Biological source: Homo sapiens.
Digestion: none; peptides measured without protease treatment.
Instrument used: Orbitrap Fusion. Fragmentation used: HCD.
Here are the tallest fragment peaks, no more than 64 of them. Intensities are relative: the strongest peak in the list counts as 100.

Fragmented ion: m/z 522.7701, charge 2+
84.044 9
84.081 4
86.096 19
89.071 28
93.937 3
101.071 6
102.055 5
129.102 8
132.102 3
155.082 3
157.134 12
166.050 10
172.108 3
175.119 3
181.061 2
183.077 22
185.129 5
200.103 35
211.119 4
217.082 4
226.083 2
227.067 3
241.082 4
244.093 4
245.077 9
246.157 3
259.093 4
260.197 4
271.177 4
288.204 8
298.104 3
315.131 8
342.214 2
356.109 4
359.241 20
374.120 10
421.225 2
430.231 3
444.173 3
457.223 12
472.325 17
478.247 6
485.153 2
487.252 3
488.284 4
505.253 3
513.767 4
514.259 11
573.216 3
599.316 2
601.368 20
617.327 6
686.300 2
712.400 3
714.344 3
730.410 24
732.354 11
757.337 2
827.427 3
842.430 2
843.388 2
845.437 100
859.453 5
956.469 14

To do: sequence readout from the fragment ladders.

The uncharged mass of the precursor at m/z 522.7701 (2+) is 1043.526 Da.

Series: y; read from: C-terminus; start: water plus a proton (19.018):
y1 132.102: +113.084 = L/I
y2 288.204: +156.102 = R
y3 359.241: +71.037 = A
y4 472.325: +113.084 = L/I
y5 601.368: +129.043 = E
y6 730.410: +129.042 = E
y7 845.437: +115.027 = D
MH+ exceeds the last y ion by 199.10, corresponding to perhaps A + Q (order unknown)

For the b series, read from the N-terminus and start from a proton (1.007):
b2 200.103: +199.096 = perhaps A + Q (order unknown)
b3 315.131: +115.028 = D
b4 444.173: +129.042 = E
b5 573.216: +129.043 = E
b6 686.300: +113.084 = L/I
b7 757.337: +71.037 = A
Remainder from the last b ion to MH+ minus water: 269.19 = perhaps L/I + R (order unknown)

The steps fix <199.096>DEELARL, where a mass stands for residues that they leave open. L = Leu or Ile.

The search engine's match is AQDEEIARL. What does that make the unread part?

The gap of 199.096 is AQ, calculated 199.096.
Total: 1043.525 Da calculated, 1043.526 Da from the precursor.

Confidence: 99%
Fragment assignments:
- 84.04: immonium E-H2O
- 86.10: immonium L/I
- 101.07: immonium Q
- 102.06: immonium E
- 132.10: y1
- 157.13: internal IA-CO
- 172.11: a2
- 183.08: b2-NH3
- 185.13: internal IA
- 200.10: b2
- 217.08: internal DE-CO
- 227.07: internal DE-H2O
- 241.08: internal EE-H2O
- 244.09: internal QD
- 245.08: internal DE
- 259.09: internal EE
- 271.18: y2-NH3
- 288.20: y2
- 298.10: b3-NH3
- 315.13: b3
- 342.21: y3-NH3
- 356.11: internal DEE-H2O
- 359.24: y3
- 374.12: internal DEE
- 444.17: b4
- 457.22: b8++
- 472.33: y4
- 478.25: y8-H2O++
- 487.25: y8++
- 513.77: precursor-H2O++
- 514.26: precursor-NH3++
- 573.22: b5
- 601.37: y5
- 686.30: b6
- 712.40: y6-H2O
- 730.41: y6
- 757.34: b7
- 827.43: y7-H2O
- 845.44: y7
- 956.47: y8-NH3